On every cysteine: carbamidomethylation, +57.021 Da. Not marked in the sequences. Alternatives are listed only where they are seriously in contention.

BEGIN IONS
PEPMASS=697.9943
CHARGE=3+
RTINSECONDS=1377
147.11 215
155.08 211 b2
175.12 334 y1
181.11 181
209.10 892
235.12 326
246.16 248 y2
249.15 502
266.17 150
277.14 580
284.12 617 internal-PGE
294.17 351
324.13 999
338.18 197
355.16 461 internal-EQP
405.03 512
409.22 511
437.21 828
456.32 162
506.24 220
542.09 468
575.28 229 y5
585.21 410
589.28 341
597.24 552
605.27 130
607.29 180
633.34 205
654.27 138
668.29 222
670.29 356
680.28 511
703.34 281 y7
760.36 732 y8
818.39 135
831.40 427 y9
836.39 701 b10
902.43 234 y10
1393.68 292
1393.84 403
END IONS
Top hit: GPGAAGEQPAPGEAAAGGAAEEAR
Confidence: 90%
Other contenders: none
Modifications: none; Theoretical neutral mass: 2090.9617 Da; Matched intensity: 29%; Bonds covered: 9 of 23; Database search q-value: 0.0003; Source protein: Golgi resident protein GCP60 (ACBD3, A0A8C0SB69); Residues: 50-73; Organism: Canis lupus

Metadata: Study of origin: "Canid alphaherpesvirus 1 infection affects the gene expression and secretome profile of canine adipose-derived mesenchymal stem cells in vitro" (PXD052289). Species: Canis lupus familiaris. Sample details: material: secretome (conditioned medium) of adipose-derived mesenchymal stem cells; medium: DMEM low glucose. Protein digestion was performed with trypsin. MS used: Q Exactive Plus.